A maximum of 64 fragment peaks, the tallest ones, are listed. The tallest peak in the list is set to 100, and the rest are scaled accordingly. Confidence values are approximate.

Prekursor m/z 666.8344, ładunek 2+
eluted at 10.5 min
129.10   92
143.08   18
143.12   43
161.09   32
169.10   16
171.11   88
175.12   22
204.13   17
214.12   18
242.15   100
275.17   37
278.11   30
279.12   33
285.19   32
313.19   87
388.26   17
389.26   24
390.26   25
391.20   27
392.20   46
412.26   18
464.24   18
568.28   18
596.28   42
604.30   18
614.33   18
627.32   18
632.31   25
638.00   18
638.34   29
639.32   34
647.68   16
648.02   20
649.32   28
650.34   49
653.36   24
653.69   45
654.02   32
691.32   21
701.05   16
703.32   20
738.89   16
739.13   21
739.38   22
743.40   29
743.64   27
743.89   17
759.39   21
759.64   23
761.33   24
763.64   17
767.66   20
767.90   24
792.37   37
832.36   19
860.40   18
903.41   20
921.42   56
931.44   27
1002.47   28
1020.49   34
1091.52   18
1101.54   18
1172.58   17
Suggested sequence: VAAAVETSDKEAAA (prob. 0.99)
Modified residues: none
Chemical formula: C55H93N15O23
Mass error: -2.0 ppm
Bond coverage: 9 of 13
Protein: Small ribosomal subunit protein bS20 (rpsT, B2UM23)
Observed mass: 1331.654 Da
Residues the ladder does not order: V1-A2, D9-E11
Explained peaks: 143.08 is y2-H2O+, 143.12 is a2+, 161.09 is y2+, 171.11 is b2+, 214.12 is y3-H2O+, 242.15 is b3+, 285.19 is a4+, 313.19 is b4+, 412.26 is b5+, 604.30 is y6+, 691.32 is y7+, 792.37 is y8+, 903.41 is y9-H2O+, 921.42 is y9+, 1002.47 is y10-H2O+, 1020.49 is y10+, 1091.52 is y11+, 1101.54 is b11+, 1172.58 is b12+

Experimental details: Sample origin: Akkermansia muciniphila ATCC BAA-835. Experimental condition: strain: MucT (ATCC BAA-835); material: cells; medium: basal medium; treatment: vehicle control; time: 12 h. Cleaved with trypsin. The fragmentation method was HCD, and the measurements were made on Orbitrap Exploris 480.